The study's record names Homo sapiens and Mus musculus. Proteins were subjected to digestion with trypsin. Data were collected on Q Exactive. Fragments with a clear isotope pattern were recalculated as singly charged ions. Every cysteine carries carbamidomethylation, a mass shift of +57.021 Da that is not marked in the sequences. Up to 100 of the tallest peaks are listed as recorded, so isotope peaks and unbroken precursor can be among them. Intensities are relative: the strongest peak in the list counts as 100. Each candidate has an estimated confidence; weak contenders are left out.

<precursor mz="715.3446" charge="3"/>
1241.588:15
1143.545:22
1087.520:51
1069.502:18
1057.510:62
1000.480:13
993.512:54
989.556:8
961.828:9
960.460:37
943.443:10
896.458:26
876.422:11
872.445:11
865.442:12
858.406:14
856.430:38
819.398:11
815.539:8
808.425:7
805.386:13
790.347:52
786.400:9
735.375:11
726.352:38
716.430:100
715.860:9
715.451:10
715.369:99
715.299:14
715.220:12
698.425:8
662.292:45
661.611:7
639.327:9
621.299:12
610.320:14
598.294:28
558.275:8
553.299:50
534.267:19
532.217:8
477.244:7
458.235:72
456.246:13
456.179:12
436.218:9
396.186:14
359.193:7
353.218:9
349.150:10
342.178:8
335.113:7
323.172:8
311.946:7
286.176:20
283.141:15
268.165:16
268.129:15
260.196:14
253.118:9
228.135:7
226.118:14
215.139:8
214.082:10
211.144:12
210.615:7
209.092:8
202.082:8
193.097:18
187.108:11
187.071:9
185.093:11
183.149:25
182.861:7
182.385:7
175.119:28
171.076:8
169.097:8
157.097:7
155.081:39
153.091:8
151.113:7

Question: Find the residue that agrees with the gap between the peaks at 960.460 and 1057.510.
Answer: It works out to 97.050, which fits proline (P) (residue mass 97.053).

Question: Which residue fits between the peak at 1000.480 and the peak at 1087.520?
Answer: The interval measures 87.040 and matches serine (S), residue mass 87.032.

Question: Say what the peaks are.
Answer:
* 175.119 = y1 +R
* 458.235 = y4 +PGE
* 662.292 = y6 +GM(ox)
* 790.347 = y7 +Q
* 960.460 = y9 +GL
* 1057.510 = y10 +P
* 155.081 = b2 +GP
* 226.118 = b3 +A
* 283.141 = b4 +G
* 477.244 = b6 +PP
* 534.267 = b7 +G
* 856.430 = b11
* 1000.480 = b13 +SG
* 1087.520 = b14 +S
* 1241.588 = b16 +PG
* 598.294 = y6-CH4SO
* 726.352 = y7-CH4SO
* 896.458 = y9-CH4SO
* 993.512 = y10-CH4SO
* 1069.502 = b14-H2O
* 157.097 = SP-CO internal
* 169.097 = PA internal
* 185.093 = SP internal
* 187.071 = GE internal
* 268.165 = PGL internal
* 323.172 = PAGP internal

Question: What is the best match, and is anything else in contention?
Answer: GPAGPPGPPGASGSPGLQGM(ox)PGER (0.98)

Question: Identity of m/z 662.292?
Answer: mz=662.292; ion=y6; description=the last 6 residues (GMPGER), charge 1+

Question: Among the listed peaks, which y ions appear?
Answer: y1, y4, y6, y7, y9 and y10.